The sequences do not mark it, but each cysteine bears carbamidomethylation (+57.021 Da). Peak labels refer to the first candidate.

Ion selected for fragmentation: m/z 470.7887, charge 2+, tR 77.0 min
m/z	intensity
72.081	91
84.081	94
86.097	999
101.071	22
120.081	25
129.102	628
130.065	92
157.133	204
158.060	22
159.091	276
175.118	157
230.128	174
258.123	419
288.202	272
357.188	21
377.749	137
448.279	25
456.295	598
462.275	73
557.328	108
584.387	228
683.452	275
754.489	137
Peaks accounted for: 72.081 Imm-V; 84.081 Imm-K-NH3; 86.097 Imm-L/I; 159.091 Imm-W; 175.118 y1+; 230.128 a2+; 258.123 b2+; 288.202 y2+; 357.188 b3+; 377.749 y7++; 456.295 y4+; 462.275 precursor-NH3++; 584.387 y5+; 683.452 y6+; 754.489 y7+
Candidate peptides:
#1 WAVKAPIR (uncertain, 45%)
#2 WAVKPAIR (uncertain, 40%)
Measured neutral mass: 939.563 Da

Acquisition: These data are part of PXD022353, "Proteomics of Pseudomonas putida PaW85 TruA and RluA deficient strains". Taxonomy: Pseudomonas putida KT2440. Experimental condition: strain: PaW85 (KT2440 isogenic); material: whole cells; genotype: rluA deletion; medium: M9 glucose + casamino acids; time: mid-log phase. The digesting enzyme was trypsin. These spectra were measured on LTQ Orbitrap XL.